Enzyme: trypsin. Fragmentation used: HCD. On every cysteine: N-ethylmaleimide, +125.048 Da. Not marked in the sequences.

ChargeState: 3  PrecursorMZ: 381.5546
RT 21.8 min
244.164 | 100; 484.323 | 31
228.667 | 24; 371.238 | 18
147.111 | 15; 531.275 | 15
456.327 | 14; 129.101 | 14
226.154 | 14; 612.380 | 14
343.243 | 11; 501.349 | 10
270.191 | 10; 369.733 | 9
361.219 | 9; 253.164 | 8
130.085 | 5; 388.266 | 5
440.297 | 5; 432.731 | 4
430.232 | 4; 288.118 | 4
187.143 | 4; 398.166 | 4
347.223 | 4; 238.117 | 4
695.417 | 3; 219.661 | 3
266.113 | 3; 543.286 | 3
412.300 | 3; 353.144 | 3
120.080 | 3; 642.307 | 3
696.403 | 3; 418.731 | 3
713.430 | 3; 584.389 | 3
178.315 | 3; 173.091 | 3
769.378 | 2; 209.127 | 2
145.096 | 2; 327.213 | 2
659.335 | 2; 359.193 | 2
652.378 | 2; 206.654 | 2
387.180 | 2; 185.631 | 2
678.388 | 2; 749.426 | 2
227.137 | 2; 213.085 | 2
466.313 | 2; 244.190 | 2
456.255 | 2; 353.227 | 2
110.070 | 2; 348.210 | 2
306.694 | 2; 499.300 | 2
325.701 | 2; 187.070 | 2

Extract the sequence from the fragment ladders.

The precursor m/z of 381.5546 at charge 3+ translates to a neutral mass of 1141.642 Da.

y ions read from the C-terminal end; the starting point is water plus a proton (19.018):
y1 147.111: +128.093 = K
y2 244.164: +97.053 = P
y3 359.193: +115.029 = D
y4 430.232: +71.039 = A
y5 531.275: +101.043 = T
y6 659.335: +128.060 = Q
What is left from the last y ion to MH+: 483.31 = residues left unassigned

b ladder, starting at 1.007 for a proton, read from the N-terminus:
b2 270.191: +269.184 = a mass that would fit L/I + R
b3 371.238: +101.047 = T
b4 484.323: +113.085 = L/I
b5 612.380: +128.057 = Q
b6 713.430: +101.050 = T

Result: <gap 269.184>TLQTADPK, incomplete where a mass is shown. Read L as L or I.

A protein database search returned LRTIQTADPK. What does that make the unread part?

- LR: calculated 269.185, observed 269.184
Total: 1141.646 Da calculated, 1141.642 Da from the precursor.

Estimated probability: 99%
Fragment ions: 147.111 (y1), 244.164 (y2), 359.193 (y3), 430.232 (y4), 531.275 (y5), 659.335 (y6), 270.191 (b2), 371.238 (b3), 484.323 (b4), 612.380 (b5), 306.694 (b5++), 713.430 (b6), 129.101 (y1-H2O), 130.085 (y1-NH3), 226.154 (y2-H2O), 227.137 (y2-NH3), 642.307 (y6-NH3), 253.164 (b2-NH3), 353.227 (b3-H2O), 466.313 (b4-H2O), 695.417 (b6-H2O), 696.403 (b6-NH3), 348.210 (b6-H2O++), 343.243 (a3), 456.327 (a4), 584.389 (a5), 145.096 (int. TA-CO), 173.091 (int. TA), 187.070 (int. AD), 213.085 (int. DP), 288.118 (int. TAD), 499.300 (int. RTIQ)